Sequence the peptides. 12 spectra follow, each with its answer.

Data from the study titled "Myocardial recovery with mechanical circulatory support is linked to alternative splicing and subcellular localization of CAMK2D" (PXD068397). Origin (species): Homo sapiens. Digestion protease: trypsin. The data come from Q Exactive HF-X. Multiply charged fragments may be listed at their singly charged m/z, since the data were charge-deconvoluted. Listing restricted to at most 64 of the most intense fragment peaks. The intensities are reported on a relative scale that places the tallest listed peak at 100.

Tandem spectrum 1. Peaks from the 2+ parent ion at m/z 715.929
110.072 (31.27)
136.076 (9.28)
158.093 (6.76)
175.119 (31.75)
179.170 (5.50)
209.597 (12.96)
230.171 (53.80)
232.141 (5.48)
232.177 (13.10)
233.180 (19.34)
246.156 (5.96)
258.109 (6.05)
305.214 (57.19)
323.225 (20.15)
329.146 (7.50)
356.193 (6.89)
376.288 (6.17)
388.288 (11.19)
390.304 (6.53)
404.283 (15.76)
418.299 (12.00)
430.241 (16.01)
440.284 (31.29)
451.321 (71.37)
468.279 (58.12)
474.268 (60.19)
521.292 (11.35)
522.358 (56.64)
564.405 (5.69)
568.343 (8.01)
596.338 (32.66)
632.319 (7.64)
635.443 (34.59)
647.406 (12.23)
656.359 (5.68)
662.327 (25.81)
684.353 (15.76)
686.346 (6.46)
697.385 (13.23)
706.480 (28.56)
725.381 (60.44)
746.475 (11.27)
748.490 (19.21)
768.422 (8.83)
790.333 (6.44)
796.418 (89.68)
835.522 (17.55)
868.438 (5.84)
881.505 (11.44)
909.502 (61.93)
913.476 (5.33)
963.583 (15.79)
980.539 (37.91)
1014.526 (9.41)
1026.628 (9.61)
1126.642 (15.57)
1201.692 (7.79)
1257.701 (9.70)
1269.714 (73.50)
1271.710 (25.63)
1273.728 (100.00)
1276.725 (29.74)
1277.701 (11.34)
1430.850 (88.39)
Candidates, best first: {"[TMTpro]-YQEALAK[TMTpro]": "99%"}
PTMs: a TMTpro tag on the N-terminus and a TMTpro tag on K7
Intensity explained: 51%
Source protein: Superoxide dismutase [Mn], mitochondrial (SOD2, P04179)
Residues: 69-75
Identified fragments:
- 796.418: b4+
- 1430.850: parent+
- 451.321: y1+
- 909.502: b5+
- 725.381: b3+
- 468.279: b1+
- 305.214: whole tag
- 522.358: y2+
- 980.539: b6+
- 635.443: y3+
- 596.338: b2+
- 440.284: a1+
- 706.480: y4+
- 835.522: y5+
- 963.583: y6+
- 697.385: a3+
- 881.505: a5+
- 136.076: imm Y
- 768.422: a4+
- 568.343: a2+
- 329.146: internal QEA

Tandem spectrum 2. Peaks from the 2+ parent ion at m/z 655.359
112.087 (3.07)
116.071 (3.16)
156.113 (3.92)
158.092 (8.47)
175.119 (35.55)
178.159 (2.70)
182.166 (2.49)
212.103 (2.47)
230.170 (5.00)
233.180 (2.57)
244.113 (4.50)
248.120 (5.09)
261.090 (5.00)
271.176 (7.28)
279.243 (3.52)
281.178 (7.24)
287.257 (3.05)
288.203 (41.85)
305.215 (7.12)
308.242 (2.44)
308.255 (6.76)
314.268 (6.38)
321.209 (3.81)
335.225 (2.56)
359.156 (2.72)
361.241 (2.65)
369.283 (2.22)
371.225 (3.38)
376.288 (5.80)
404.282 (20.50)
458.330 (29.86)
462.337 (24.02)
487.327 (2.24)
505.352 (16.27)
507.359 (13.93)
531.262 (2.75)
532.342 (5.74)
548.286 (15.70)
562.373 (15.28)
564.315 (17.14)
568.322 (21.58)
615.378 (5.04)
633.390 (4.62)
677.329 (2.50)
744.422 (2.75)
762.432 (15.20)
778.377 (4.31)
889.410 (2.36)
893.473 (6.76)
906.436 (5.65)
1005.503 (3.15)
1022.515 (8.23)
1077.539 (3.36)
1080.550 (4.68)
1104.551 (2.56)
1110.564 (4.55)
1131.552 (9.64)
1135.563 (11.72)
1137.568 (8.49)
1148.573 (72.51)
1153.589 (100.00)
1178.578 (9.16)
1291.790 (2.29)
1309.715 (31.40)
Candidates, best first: {"[TMTpro]-VQTEMELR": "99%"}
PTMs: a TMTpro tag on the N-terminus
Intensity explained: 35%
Source protein: Histone-lysine N-methyltransferase SMYD1 (SMYD1, Q8NB12)
Residues: 442-449
Identified fragments:
- 288.203: y2+
- 175.119: y1+
- 1309.715: parent+
- 404.282: b1+
- 548.286: y4+
- 762.432: b4+
- 158.092: y1-NH3+
- 1022.515: b6+
- 271.176: y2-NH3+
- 305.215: whole tag
- 893.473: b5+
- 376.288: a1+
- 532.342: b2+
- 906.436: y7+
- 615.378: b3-H2O+
- 633.390: b3+
- 778.377: y6+
- 112.087: imm R-NH3
- 744.422: b4-H2O+
- 531.262: y4-NH3+
- 359.156: internal QTE
- 677.329: y5+
- 889.410: y7-NH3+

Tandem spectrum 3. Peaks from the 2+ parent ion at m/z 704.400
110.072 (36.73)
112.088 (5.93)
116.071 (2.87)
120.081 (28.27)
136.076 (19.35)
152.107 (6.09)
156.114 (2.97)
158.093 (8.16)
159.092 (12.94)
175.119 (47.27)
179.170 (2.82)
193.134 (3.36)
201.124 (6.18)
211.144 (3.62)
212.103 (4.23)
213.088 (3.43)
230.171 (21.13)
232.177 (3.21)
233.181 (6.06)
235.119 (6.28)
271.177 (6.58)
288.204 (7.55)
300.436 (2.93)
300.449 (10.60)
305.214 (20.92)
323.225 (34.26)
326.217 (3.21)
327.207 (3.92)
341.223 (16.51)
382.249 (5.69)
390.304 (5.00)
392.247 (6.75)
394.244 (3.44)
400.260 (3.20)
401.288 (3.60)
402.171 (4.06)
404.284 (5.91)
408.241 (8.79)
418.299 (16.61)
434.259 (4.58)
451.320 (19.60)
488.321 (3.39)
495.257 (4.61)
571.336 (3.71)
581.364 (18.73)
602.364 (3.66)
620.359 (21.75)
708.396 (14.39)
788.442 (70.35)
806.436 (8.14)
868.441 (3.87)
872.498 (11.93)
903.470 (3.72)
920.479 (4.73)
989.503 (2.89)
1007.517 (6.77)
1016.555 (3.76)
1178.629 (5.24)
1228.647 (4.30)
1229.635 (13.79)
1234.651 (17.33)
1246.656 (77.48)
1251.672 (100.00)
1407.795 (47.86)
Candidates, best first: {"[TMTpro]-SLDWNSLLR": "99%"}
PTMs: a TMTpro tag on the N-terminus
Intensity explained: 34%
Source protein: Microtubule-associated serine/threonine-protein kinase 4 (MAST4, O15021)
Residues: 845-853
Identified fragments:
- 788.442: y6+
- 1407.795: parent+
- 175.119: y1+
- 620.359: b3+
- 305.214: whole tag
- 159.092: imm W
- 158.093: y1-NH3+
- 806.436: b4+
- 288.204: y2+
- 1007.517: b6+
- 392.247: b1+
- 271.177: y2-NH3+
- 112.088: imm R-NH3
- 920.479: b5+
- 1016.555: y8+
- 903.470: y7+
- 602.364: y5+
- 401.288: y3+
- 488.321: y4+
- 989.503: b6-H2O+

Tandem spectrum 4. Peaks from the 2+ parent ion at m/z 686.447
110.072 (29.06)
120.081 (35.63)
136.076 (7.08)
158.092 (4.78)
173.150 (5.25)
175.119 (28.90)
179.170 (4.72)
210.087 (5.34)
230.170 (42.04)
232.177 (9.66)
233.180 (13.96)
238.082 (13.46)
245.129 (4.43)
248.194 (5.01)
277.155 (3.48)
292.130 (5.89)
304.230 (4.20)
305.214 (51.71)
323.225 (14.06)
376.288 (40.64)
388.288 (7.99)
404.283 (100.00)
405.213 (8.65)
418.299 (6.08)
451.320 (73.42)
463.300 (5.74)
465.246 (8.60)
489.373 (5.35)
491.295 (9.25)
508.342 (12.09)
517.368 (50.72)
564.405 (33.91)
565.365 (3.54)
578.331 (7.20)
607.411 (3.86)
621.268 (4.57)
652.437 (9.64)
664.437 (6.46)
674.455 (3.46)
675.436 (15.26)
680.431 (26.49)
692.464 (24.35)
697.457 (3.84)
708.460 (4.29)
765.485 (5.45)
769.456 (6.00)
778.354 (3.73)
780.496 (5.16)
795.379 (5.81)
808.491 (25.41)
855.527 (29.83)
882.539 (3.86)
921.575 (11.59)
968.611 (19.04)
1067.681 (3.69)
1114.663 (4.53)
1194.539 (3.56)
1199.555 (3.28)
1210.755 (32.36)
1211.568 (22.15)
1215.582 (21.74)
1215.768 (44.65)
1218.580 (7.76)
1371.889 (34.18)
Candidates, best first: {"[TMTpro]-VLFTVGK[TMTpro]": "99%"}
PTMs: a TMTpro tag on the N-terminus and a TMTpro tag on K7
Intensity explained: 47%
Source protein: TRPM8 channel-associated factor 1 (TCAF1, Q9Y4C2)
Residues: 275-281
Identified fragments:
- 404.283: b1+
- 451.320: y1+
- 305.214: whole tag
- 517.368: b2+
- 376.288: a1+
- 120.081: imm F
- 1371.889: parent+
- 855.527: y5+
- 968.611: y6+
- 508.342: y2+
- 921.575: b6+
- 405.213: internal FTVG
- 664.437: b3+
- 765.485: b4+
- 489.373: a2+
- 708.460: y4+
- 607.411: y3+

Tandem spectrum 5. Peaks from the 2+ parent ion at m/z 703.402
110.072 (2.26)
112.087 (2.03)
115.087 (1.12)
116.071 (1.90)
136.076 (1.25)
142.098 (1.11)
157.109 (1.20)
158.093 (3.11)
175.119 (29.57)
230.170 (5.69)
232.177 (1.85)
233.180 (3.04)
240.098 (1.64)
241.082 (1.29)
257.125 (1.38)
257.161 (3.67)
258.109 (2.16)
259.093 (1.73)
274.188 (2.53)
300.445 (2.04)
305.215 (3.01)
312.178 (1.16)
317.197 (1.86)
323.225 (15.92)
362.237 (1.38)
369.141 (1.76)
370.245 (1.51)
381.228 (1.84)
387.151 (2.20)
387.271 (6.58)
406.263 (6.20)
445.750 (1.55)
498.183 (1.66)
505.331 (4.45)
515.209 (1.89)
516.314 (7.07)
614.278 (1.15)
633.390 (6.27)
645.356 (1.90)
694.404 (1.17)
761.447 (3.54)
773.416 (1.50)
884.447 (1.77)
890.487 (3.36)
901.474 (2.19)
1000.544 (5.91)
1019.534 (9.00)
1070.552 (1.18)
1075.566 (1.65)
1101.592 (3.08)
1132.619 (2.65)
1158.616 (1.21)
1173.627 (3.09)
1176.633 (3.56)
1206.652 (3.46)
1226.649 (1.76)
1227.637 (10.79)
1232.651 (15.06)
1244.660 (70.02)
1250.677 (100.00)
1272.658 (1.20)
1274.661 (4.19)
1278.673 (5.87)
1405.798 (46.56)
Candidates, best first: {"[TMTpro]-TVQQEEIVR": "99%"}
PTMs: a TMTpro tag on the N-terminus
Intensity explained: 37%
Source protein: Xin actin-binding repeat-containing protein 2 (XIRP2, A4UGR9)
Residues: 828-836
Identified fragments:
- 1405.798: parent+
- 175.119: y1+
- 1019.534: b6+
- 516.314: y4+
- 387.271: y3+
- 633.390: b3+
- 406.263: b1+
- 1000.544: y8+
- 505.331: b2+
- 257.161: y2-NH3+
- 761.447: b4+
- 890.487: b5+
- 158.093: y1-NH3+
- 305.215: whole tag
- 1132.619: b7+
- 274.188: y2+
- 387.151: internal QEE
- 901.474: y7+
- 112.087: imm R-NH3
- 645.356: y5+
- 515.209: internal QQEE
- 884.447: y7-NH3+
- 369.141: internal QEE-H2O
- 370.245: y3-NH3+
- 773.416: y6+
- 157.109: y1-H2O+
- 694.404: parent-H2O++

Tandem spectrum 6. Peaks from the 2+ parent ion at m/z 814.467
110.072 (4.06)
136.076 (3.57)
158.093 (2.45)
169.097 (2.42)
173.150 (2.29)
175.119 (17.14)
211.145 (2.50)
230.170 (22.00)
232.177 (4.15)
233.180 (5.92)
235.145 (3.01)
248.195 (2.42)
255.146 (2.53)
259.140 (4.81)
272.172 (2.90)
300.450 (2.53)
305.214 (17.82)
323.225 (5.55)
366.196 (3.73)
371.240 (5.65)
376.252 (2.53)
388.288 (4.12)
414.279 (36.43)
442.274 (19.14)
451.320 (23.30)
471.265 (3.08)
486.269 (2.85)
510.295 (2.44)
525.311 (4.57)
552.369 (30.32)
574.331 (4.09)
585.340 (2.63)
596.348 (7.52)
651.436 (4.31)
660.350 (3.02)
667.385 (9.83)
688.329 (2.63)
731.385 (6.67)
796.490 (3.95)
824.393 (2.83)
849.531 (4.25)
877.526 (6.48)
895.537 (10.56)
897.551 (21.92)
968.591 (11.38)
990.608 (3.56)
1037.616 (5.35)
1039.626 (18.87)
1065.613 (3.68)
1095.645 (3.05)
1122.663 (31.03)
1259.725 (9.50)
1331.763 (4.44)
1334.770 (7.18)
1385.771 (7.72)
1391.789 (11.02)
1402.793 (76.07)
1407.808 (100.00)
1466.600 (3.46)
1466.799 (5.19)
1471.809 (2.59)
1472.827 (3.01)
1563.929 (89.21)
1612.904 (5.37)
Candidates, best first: {"[TMTpro]-HM[Oxidation]AAPLIGQLTR": "99%"}
PTMs: a TMTpro tag on the N-terminus and oxidation on M2
Intensity explained: 33%
Source protein: Laminin subunit alpha-2 (LAMA2, P24043)
Residues: 1290-1301
Identified fragments:
- 414.279: a1+
- 1122.663: y11-CH4SO+
- 897.551: y8+
- 442.274: b1+
- 1039.626: y10+
- 305.214: whole tag
- 175.119: y1+
- 968.591: y9+
- 667.385: b4-CH4SO+
- 596.348: b3-CH4SO+
- 1334.770: b10-H2O+
- 731.385: b4+
- 877.526: b6-CH4SO+
- 371.240: y3-H2O+
- 259.140: y2-NH3+
- 525.311: b2-CH4SO+
- 574.331: y5+
- 110.072: imm H
- 990.608: b7-CH4SO+
- 471.265: b6++
- 660.350: b3+
- 158.093: y1-NH3+

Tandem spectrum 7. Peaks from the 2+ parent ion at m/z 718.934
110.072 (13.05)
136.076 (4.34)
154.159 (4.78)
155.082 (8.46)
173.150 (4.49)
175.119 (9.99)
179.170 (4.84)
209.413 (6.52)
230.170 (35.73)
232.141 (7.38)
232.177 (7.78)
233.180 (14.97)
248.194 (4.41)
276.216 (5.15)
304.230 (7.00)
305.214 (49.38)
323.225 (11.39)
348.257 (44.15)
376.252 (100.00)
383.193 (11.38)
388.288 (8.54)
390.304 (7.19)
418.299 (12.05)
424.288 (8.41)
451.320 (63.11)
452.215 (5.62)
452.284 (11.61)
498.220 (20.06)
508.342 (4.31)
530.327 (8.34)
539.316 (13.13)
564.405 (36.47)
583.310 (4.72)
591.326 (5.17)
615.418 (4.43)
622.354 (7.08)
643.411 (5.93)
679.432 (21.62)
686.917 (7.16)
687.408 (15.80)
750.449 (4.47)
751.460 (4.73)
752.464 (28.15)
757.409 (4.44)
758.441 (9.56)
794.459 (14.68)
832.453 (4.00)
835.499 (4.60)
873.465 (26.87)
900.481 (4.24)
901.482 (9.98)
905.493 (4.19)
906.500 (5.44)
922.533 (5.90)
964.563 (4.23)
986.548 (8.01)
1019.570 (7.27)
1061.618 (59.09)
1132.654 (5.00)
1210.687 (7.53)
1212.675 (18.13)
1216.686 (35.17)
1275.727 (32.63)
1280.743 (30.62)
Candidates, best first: {"[TMTpro]-APGIDDIK[TMTpro]": "99%"}
PTMs: a TMTpro tag on the N-terminus and a TMTpro tag on K8
Intensity explained: 51%
Source protein: Serine/threonine-protein kinase WNK1 (WNK1, Q9H4A3)
Residues: 1646-1653
Identified fragments:
- 376.252: b1+
- 451.320: y1+
- 1061.618: y7+
- 305.214: whole tag
- 348.257: a1+
- 564.405: y2+
- 873.465: b6+
- 679.432: y3+
- 498.220: internal PGIDD
- 794.459: y4+
- 383.193: internal PGID
- 758.441: b5+
- 155.082: internal PG
- 530.327: b3+
- 986.548: b7+
- 643.411: b4+
- 615.418: a4+
- 964.563: y6+

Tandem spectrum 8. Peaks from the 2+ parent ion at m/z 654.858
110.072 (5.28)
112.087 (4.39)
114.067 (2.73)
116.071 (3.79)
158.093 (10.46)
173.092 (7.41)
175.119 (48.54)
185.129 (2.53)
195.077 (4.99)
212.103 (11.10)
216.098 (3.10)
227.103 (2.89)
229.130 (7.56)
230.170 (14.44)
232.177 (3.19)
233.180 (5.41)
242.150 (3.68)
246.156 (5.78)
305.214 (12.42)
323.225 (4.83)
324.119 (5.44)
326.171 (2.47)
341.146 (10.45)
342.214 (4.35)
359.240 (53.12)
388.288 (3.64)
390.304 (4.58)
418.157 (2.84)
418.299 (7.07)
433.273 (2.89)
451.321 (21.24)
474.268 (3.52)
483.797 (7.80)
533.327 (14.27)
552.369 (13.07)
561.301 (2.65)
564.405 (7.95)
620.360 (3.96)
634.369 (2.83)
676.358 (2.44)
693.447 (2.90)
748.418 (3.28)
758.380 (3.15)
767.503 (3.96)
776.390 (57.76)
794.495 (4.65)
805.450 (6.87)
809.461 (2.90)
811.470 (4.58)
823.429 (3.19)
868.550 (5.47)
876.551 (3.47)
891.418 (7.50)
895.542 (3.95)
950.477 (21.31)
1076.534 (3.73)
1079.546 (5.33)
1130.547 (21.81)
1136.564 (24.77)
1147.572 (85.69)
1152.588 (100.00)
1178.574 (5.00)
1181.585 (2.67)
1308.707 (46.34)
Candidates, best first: {"[TMTpro]-LDSQSDLAR": "99%"}
PTMs: a TMTpro tag on the N-terminus
Intensity explained: 42%
Source protein: Ubiquitin carboxyl-terminal hydrolase 2 (USP2, O75604)
Residues: 140-148
Identified fragments:
- 776.390: y7+
- 359.240: y3+
- 175.119: y1+
- 1308.707: parent+
- 950.477: b6+
- 533.327: b2+
- 305.214: whole tag
- 158.093: y1-NH3+
- 229.130: y2-NH3+
- 891.418: y8+
- 418.299: b1+
- 246.156: y2+
- 390.304: a1+
- 112.087: imm R-NH3
- 342.214: y3-NH3+
- 620.360: b3+
- 474.268: y4+
- 748.418: b4+
- 758.380: y7-H2O+
- 418.157: internal DSQS
- 561.301: y5+

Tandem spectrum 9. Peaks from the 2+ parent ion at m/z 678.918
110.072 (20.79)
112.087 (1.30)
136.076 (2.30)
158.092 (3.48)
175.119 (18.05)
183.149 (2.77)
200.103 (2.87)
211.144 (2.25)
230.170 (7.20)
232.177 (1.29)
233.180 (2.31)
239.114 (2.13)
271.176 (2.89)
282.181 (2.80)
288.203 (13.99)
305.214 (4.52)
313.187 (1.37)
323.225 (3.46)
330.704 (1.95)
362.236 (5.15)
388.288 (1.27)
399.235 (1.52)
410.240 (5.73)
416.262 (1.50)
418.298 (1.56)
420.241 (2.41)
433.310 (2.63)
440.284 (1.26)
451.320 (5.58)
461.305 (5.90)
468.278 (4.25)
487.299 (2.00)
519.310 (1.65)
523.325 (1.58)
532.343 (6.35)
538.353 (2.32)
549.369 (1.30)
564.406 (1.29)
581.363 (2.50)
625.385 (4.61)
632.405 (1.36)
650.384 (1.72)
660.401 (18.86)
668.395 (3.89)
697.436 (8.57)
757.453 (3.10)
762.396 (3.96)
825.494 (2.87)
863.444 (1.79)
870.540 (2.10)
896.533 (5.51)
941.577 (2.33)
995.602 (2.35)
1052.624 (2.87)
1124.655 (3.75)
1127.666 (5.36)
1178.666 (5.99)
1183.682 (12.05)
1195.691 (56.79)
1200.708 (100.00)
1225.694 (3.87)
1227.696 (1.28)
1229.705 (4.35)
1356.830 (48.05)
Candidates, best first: {"[TMTpro]-GVAQPLAQLR": "99%"}
PTMs: a TMTpro tag on the N-terminus
Intensity explained: 38%
Source protein: Smoothelin (SMTN, P53814)
Residues: 399-408
Identified fragments:
- 1356.830: parent+
- 660.401: b4+
- 175.119: y1+
- 288.203: y2+
- 697.436: y6+
- 532.343: b3+
- 461.305: b2+
- 410.240: internal AQPL
- 896.533: y8+
- 362.236: b1+
- 305.214: whole tag
- 158.092: y1-NH3+
- 757.453: b5+
- 271.176: y2-NH3+
- 825.494: y7+
- 282.181: internal PLA
- 433.310: a2+
- 995.602: y9+
- 941.577: b7+
- 870.540: b6+
- 487.299: y4+
- 523.325: internal PLAQL
- 399.235: y3-NH3+
- 416.262: y3+
- 313.187: internal LAQ
- 632.405: a4+
- 112.087: imm R-NH3

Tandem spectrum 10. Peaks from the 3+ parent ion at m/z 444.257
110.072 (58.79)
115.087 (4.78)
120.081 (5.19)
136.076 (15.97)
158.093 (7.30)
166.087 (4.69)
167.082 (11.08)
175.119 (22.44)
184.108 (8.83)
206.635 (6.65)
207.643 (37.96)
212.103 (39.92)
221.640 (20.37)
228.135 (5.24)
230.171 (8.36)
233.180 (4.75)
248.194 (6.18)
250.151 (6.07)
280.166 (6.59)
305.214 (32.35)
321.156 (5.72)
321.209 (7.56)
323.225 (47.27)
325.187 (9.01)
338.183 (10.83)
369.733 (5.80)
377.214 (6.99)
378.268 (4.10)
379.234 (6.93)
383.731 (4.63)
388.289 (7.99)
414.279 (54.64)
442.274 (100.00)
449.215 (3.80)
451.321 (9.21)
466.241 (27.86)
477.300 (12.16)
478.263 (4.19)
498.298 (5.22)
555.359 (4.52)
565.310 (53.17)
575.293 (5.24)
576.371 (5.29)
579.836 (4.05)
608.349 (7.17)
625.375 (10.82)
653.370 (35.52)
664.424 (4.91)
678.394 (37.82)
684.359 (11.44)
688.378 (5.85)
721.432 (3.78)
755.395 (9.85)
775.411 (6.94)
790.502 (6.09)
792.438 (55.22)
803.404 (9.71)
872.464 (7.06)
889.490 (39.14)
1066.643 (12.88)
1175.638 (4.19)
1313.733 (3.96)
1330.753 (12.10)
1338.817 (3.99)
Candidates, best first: {"[TMTpro]-HPNIVQYR": "99%"}
PTMs: a TMTpro tag on the N-terminus
Intensity explained: 68%
Source protein: Serine/threonine-protein kinase Nek1 (NEK1, Q96PY6)
Residues: 60-67
Identified fragments:
- 442.274: b1+
- 110.072: imm H
- 792.438: y6+
- 414.279: a1+
- 565.310: y4+
- 212.103: internal PN
- 889.490: y7+
- 678.394: y5+
- 653.370: b3+
- 305.214: whole tag
- 466.241: y3+
- 175.119: y1+
- 221.640: b1++
- 136.076: imm Y
- 1330.753: parent+
- 338.183: y2+
- 625.375: a3+
- 325.187: internal PNI
- 184.108: internal PN-CO
- 158.093: y1-NH3+
- 872.464: y7-NH3+
- 775.411: y6-NH3+
- 321.156: y2-NH3+
- 228.135: internal NI
- 383.731: b4++
- 449.215: y3-NH3+

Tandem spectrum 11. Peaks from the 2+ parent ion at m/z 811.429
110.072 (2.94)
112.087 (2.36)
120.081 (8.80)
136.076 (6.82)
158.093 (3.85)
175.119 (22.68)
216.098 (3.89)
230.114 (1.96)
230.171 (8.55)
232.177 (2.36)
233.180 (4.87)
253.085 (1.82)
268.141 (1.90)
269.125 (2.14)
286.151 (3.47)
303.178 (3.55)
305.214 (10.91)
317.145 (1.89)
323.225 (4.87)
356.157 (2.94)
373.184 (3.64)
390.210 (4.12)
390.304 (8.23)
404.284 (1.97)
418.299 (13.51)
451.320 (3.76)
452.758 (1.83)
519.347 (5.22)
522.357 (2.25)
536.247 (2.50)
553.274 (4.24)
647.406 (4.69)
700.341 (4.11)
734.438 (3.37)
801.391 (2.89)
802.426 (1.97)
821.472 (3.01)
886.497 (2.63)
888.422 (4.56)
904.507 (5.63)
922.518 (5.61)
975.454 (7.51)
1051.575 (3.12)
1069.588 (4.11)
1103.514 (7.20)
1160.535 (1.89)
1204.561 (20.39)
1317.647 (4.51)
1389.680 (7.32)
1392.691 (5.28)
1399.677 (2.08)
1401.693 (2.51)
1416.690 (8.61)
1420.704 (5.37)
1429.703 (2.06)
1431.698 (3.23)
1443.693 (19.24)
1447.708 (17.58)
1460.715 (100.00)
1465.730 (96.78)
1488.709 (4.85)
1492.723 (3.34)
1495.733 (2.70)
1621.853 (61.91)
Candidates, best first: {"[TMTpro]-LTQSSTFYSQR": "99%"}
PTMs: a TMTpro tag on the N-terminus
Intensity explained: 42%
Source protein: Mitochondrial inner membrane m-AAA protease component paraplegin (SPG7, Q9UQ90)
Residues: 498-508
Identified fragments:
- 1621.853: parent+
- 175.119: y1+
- 1204.561: y10+
- 418.299: b1+
- 305.214: whole tag
- 120.081: imm F
- 390.304: a1+
- 975.454: y8+
- 1103.514: y9+
- 136.076: imm Y
- 904.507: b6-H2O+
- 922.518: b6+
- 519.347: b2+
- 647.406: b3+
- 888.422: y7+
- 553.274: y4+
- 390.210: y3+
- 700.341: y5+
- 1069.588: b7+
- 158.093: y1-NH3+
- 373.184: y3-NH3+
- 303.178: y2+
- 286.151: y2-NH3+
- 734.438: b4+
- 1051.575: b7-H2O+
- 821.472: b5+
- 801.391: y6+
- 536.247: y4-NH3+
- 112.087: imm R-NH3
- 802.426: parent-H2O++
- 317.145: internal TQS

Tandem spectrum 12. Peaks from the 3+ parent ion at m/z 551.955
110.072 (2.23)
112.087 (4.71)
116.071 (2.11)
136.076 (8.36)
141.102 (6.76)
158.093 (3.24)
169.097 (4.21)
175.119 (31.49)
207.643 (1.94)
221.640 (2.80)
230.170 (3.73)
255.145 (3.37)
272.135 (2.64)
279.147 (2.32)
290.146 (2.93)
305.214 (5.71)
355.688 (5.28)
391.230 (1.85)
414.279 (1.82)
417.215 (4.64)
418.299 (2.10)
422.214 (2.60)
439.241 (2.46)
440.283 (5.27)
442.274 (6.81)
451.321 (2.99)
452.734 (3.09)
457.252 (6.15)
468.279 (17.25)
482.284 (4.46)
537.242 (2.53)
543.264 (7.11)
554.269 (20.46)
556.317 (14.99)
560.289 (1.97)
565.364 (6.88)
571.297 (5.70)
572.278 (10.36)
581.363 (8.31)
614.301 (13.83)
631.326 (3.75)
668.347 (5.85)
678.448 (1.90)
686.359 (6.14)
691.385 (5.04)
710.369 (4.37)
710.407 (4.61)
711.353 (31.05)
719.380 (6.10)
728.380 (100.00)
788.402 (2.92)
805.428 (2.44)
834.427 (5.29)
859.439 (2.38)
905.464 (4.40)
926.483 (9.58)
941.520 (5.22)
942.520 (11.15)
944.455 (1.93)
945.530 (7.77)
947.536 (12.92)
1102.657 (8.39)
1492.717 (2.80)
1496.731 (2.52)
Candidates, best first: {"[TMTpro]-YIETDPANRDR": "99%"}
PTMs: a TMTpro tag on the N-terminus
Intensity explained: 62%
Identified fragments:
- 728.380: y6+
- 175.119: y1+
- 711.353: y6-NH3+
- 554.269: internal PANRD
- 468.279: b1+
- 614.301: y5-NH3+
- 926.483: b5+
- 136.076: imm Y
- 581.363: b2+
- 543.264: y4-NH3+
- 141.102: internal PA-CO
- 305.214: whole tag
- 355.688: y6-H2O++
- 440.283: a1+
- 112.087: imm R-NH3
- 710.407: b3+
- 710.369: y6-H2O+
- 169.097: internal PA
- 631.326: y5+
- 158.093: y1-NH3+
- 290.146: y2+
- 272.135: y2-H2O+
- 439.241: internal PANR
- 560.289: y4+
- 944.455: y8+